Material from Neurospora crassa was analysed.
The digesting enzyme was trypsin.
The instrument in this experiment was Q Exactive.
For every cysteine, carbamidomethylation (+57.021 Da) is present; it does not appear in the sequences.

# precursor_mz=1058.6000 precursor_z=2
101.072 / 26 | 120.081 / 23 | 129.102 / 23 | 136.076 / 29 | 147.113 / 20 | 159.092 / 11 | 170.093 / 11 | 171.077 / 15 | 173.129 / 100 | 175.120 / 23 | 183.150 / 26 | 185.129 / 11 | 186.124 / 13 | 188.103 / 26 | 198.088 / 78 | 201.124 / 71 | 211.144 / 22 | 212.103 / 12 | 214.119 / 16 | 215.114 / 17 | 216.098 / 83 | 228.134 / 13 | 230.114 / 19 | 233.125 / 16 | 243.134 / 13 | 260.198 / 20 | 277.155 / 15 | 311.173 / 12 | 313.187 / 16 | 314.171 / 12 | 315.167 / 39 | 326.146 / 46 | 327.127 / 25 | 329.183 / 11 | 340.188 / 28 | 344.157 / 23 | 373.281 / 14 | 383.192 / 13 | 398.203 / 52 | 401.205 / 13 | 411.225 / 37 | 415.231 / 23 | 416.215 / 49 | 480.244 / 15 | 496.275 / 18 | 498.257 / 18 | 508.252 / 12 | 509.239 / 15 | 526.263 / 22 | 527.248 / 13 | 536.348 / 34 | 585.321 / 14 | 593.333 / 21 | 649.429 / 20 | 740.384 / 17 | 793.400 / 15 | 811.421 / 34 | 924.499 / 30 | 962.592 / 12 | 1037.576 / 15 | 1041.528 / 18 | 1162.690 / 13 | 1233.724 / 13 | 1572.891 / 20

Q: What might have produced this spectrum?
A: SLNTQPLEASIEALIYLLK, 99%

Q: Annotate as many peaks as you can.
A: 101.07: imm. Q, 129.10: y1-H2O, 136.08: imm. Y, 147.11: y1, 173.13: a2, 201.12: b2, 260.20: y2, 311.17: internal-LNT-H2O, 314.17: internal-LEA, 315.17: b3, 326.15: internal-NTQ-H2O, 329.18: internal-LNT, 340.19: internal-PLE, 344.16: internal-NTQ, 373.28: y3, 398.20: b4-H2O, 401.21: internal-LEAS, 411.23: internal-PLEA, 416.22: b4, 498.26: internal-PLEAS, 526.26: b5-H2O, 527.25: b5-NH3, 536.35: y4, 649.43: y5, 962.59: y8, 1041.53: b10

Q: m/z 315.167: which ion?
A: At m/z 315.167 the ion is b3, which denotes the first 3 residues (SLN), charge 1+.

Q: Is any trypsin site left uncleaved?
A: None.